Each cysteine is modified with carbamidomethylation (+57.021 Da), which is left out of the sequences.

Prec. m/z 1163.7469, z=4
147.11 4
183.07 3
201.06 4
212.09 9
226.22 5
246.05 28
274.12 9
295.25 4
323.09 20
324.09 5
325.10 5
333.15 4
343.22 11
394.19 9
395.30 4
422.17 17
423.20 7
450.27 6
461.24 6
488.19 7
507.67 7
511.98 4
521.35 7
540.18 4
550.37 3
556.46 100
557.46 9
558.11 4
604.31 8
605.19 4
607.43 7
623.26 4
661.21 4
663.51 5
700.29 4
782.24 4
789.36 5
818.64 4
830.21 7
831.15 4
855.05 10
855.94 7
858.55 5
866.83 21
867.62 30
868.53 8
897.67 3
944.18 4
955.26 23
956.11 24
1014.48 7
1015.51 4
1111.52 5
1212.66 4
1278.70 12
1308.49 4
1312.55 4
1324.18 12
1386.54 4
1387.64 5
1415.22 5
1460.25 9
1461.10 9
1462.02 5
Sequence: CIPASFHCDEESDCPDRSDEFGCM[Oxidation]PPQVVTPPQQSIQASR as its M+1 isotope - 90%
Chemical formula: C191H292N56O70S5
Share of listed intensity explained: 44%
Bonds covered: 12 of 39
Protein: Basement membrane-specific heparan sulfate proteoglycan core protein (Hspg2, Q05793)
Peak assignments:
333.15 → y3
461.24 → y4
661.21 → y6
789.36 → y7
1014.48 → y9
1111.52 → y10
556.46 → y10^2+
1212.66 → y11
818.64 → y15^2+
866.83 → y16^2+
274.12 → b2
855.05 → b14^2+
1386.54 → b23^2+
955.26 → b8-H2O
246.05 → a2
343.22 → a3
1460.25 → b24^2+ or y38^3+
1015.51 → y9 isotope

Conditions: Source organism: Mus musculus. Conditions of this sample: material: foetal testis; time: embryonic day 16.5; genotype: Spocd1 HA-tagged (Spocd1HA/+); treatment: benzonase; extract: anti-HA immunoprecipitation. Protein digestion was performed with trypsin. Mass spectrometer: Orbitrap Fusion Lumos. Fragmentation method: HCD. Fragment masses are of low resolution, good to about 0.5 m/z.